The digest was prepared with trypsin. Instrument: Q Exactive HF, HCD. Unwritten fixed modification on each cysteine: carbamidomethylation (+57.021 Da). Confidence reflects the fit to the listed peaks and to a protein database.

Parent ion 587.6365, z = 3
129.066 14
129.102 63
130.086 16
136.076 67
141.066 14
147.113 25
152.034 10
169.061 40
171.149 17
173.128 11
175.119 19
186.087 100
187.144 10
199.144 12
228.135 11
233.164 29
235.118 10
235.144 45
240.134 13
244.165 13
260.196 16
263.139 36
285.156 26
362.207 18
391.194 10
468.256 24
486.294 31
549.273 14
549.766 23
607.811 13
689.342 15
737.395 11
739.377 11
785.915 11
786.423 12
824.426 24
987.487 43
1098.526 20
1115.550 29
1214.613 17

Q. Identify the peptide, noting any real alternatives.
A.
- GQVVYVQYSNHPELK [confident, 99%]

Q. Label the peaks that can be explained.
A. y1 (147.113); y2 (260.196); y4 (486.294); y6 (737.395); y7 (824.426); y8 (987.487); y9 (1115.550); y10 (1214.613); y10++ (607.811); y11++ (689.342); b2 (186.087); b3 (285.156); y1-H2O (129.102); y1-NH3 (130.086); y9-NH3 (1098.526); y9-H2O++ (549.273); y9-NH3++ (549.766); b2-NH3 (169.061); internal VV-CO (171.149); internal VV (199.144); internal QV (228.135); internal HP (235.118); internal VY-CO (235.144); internal VY (263.139); internal VVY (362.207); internal YVQ (391.194); imm(Y) (136.076)